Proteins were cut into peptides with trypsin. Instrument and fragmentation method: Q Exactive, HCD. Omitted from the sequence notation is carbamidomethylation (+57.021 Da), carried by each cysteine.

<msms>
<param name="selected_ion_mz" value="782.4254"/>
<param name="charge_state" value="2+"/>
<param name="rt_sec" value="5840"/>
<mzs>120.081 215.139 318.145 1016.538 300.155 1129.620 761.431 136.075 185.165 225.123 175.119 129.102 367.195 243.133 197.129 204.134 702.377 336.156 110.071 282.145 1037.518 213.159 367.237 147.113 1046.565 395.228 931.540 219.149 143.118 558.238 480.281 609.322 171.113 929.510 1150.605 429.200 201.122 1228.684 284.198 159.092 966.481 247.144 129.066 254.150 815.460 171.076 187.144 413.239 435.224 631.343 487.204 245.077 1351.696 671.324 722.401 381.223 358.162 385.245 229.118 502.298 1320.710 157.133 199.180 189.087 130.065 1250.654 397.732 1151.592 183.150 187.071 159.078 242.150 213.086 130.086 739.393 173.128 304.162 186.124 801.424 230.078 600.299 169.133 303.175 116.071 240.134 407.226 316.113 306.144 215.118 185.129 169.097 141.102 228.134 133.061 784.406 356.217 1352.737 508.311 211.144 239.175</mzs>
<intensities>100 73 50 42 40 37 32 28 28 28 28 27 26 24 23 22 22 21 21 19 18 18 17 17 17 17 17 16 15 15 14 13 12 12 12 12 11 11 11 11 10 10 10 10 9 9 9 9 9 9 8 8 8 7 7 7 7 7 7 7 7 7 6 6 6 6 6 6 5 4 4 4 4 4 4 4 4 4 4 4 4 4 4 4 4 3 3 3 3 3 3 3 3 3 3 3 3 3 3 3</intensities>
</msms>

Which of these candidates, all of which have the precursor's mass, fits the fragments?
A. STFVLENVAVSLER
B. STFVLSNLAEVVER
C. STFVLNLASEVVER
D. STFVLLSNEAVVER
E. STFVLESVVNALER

B; STFVLSNLAEVVER. b and y ions that find a matching peak: 8 for A, 13 for B, 10 for C, 10 for D and 8 for E.

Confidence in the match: 0.99
What each peak is: F immonium at 120.081, b2-H2O at 171.076, y1 at 175.119, b2 at 189.087, y2 at 304.162, b3-H2O at 318.145, b3 at 336.156, a4 at 407.226, b4 at 435.224, y4 at 502.298, y5 at 631.343, y6 at 702.377, y7 at 815.460, y8 at 929.510, y9 at 1016.538, y10 at 1129.620, y11 at 1228.684
Another precursor seems to contribute: EIGLLADEIEIYGK [z=2] - y1 at 147.113, y2 at 204.134, b2 at 243.133, b3 at 300.155, y3 at 367.195, b4 at 413.239, y4 at 480.281, y5 at 609.322, y8 at 966.481, y9 at 1037.518, y10 at 1150.605, y12 at 1320.710